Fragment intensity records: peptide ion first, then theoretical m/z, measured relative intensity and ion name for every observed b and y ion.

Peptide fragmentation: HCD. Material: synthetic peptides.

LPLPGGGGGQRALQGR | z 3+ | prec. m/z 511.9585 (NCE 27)
<peaks>
211.144  17 <b2>;
324.228  7 <b3>;
528.786  1 <y11++>;
557.297  6 <y12++>;
605.824  100 <y13++>;
662.366  17 <y14++>;
710.892  6 <y15++>
</peaks>

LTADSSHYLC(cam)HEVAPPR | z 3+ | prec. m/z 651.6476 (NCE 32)
<peaks>
175.119  15 <y1>;
215.139  41 <b2>;
272.172  6 <y2>;
369.224  65 <y3>;
401.203  6 <b4>;
403.219  20 <y7++>;
440.262  58 <y4>;
483.235  14 <y8++>;
539.330  78 <y5>;
539.777  6 <y9++>;
575.267  3 <b6>;
621.308  23 <y10++>;
643.285  11 <b11++>;
668.373  53 <y6>;
689.838  42 <y11++>;
707.806  16 <b12++>;
712.326  4 <b7>;
733.354  19 <y12++>;
757.341  3 <b13++>;
776.870  42 <y13++>;
805.432  28 <y7>;
834.383  42 <y14++>;
869.902  100 <y15++>;
875.389  15 <b8>;
920.426  44 <y16++>;
965.462  35 <y8>;
988.473  4 <b9>;
1078.546  38 <y9>;
1148.504  7 <b10>;
1241.609  27 <y10>;
1378.668  3 <y11>
</peaks>

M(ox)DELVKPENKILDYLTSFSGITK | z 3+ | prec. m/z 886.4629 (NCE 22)
<peaks>
657.342  100 <b11++>;
771.398  100 <b13++>;
840.446  100 <y8>;
909.471  50 <b15++>;
953.530  50 <y9>;
1116.594  100 <y10>
</peaks>

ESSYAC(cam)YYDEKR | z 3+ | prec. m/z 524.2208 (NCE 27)
<peaks>
175.119  3 <y1>;
216.632  1 <y3++>;
217.082  2 <b2>;
274.145  1 <y4++>;
303.214  5 <y2>;
355.677  3 <y5++>;
432.257  3 <y3>;
437.209  13 <y6++>;
517.224  49 <y7++>;
547.283  8 <y4>;
552.743  100 <y8++>;
634.274  22 <y9++>;
677.790  23 <y10++>;
710.347  14 <y5>;
721.306  6 <y11++>;
873.410  14 <y6>;
1033.441  4 <y7>;
1104.478  2 <y8>
</peaks>

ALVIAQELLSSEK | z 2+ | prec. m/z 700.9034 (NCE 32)
<peaks>
147.113  8 <y1>;
185.128  100 <b2>;
276.155  4 <y2>;
284.197  86 <b3>;
363.187  14 <y3>;
397.281  10 <b4>;
450.219  36 <y4>;
467.248  5 <y8++>;
468.318  4 <b5>;
559.309  2 <y10++>;
563.304  18 <y5>;
608.843  1 <y11++>;
676.388  15 <y6>;
725.419  3 <b7>;
805.430  17 <y7>;
838.503  2 <b8>;
933.489  26 <y8>;
1004.526  69 <y9>;
1117.610  41 <y10>;
1216.678  12 <y11>
</peaks>

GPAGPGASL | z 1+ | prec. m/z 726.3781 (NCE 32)
<peaks>
155.081  15 <b2>;
219.134  4 <y2>;
226.119  24 <b3>;
283.140  44 <b4>;
290.171  4 <y3>;
380.193  8 <b5>;
437.214  31 <b6>;
444.245  100 <y5>;
501.267  50 <y6>;
508.251  42 <b7>;
595.283  13 <b8>;
669.357  9 <y8>
</peaks>

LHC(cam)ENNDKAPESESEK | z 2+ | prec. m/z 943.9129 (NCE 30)
<peaks>
251.150  62 <b2>;
363.187  27 <y3>;
411.181  28 <b3>;
579.262  24 <y5>;
768.309  7 <b6>;
805.357  100 <y7>;
806.339  20 <b14++>;
818.841  93 <y14++>;
870.860  18 <b15++>;
876.395  42 <y8>;
883.336  28 <b7>;
887.371  50 <y15++>;
1004.490  24 <y9>;
1011.431  28 <b8>;
1082.468  38 <b9>;
1308.564  16 <b11>;
1347.602  12 <y12>;
1476.645  10 <y13>;
1636.676  24 <y14>
</peaks>

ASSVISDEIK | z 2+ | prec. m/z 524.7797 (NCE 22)
<peaks>
147.113  5 <y1>;
159.076  22 <b2>;
246.108  4 <b3>;
260.197  4 <y2>;
345.177  19 <b4>;
352.695  5 <y6++>;
389.239  2 <y3>;
402.229  2 <y7++>;
445.745  16 <y8++>;
458.261  11 <b5>;
489.261  8 <y9++>;
504.266  8 <y4>;
545.293  2 <b6>;
591.298  52 <y5>;
704.383  100 <y6>;
789.362  1 <b8>;
803.451  21 <y7>;
890.483  47 <y8>;
902.447  2 <b9>;
977.515  4 <y9>
</peaks>

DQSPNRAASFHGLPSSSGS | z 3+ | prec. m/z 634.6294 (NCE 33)
<peaks>
106.050  42 <y1>;
163.071  36 <y2>;
244.093  24 <b2>;
250.103  7 <y3>;
331.125  6 <b3>;
337.135  2 <y4>;
464.218  1 <b9++>;
521.220  11 <y6>;
606.281  22 <b11++>;
634.792  100 <b12++>;
691.326  89 <y8>;
739.860  6 <b14++>;
783.376  14 <b15++>;
786.382  3 <y16++>;
826.892  7 <b16++>;
828.385  2 <y9>;
829.898  4 <y17++>;
840.396  4 <b8>;
870.408  5 <b17++>;
898.919  4 <b18++>;
927.428  5 <b9>;
1074.496  15 <b10>;
1211.555  4 <b11>;
1268.577  1 <b12>;
1381.661  6 <b13>
</peaks>

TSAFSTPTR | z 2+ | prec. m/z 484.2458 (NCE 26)
<peaks>
175.119  2 <y1>;
189.087  42 <b2>;
260.124  25 <b3>;
354.687  6 <y6++>;
373.219  25 <y3>;
390.206  3 <y7++>;
407.193  8 <b4>;
433.722  3 <y8++>;
474.267  26 <y4>;
494.225  2 <b5>;
561.299  100 <y5>;
708.367  75 <y6>;
779.405  74 <y7>;
866.437  9 <y8>
</peaks>

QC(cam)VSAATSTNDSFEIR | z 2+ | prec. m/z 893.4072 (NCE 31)
<peaks>
175.119  22 <y1>;
288.203  31 <y2>;
289.096  59 <b2>;
388.165  36 <b3>;
417.246  4 <y3>;
546.234  3 <b5>;
564.314  3 <y4>;
617.271  3 <b6>;
651.346  44 <y5>;
766.373  12 <y6>;
880.416  20 <y7>;
981.464  36 <y8>;
1068.496  79 <y9>;
1169.543  100 <y10>;
1240.580  86 <y11>;
1311.618  44 <y12>;
1398.650  79 <y13>;
1497.718  27 <y14>
</peaks>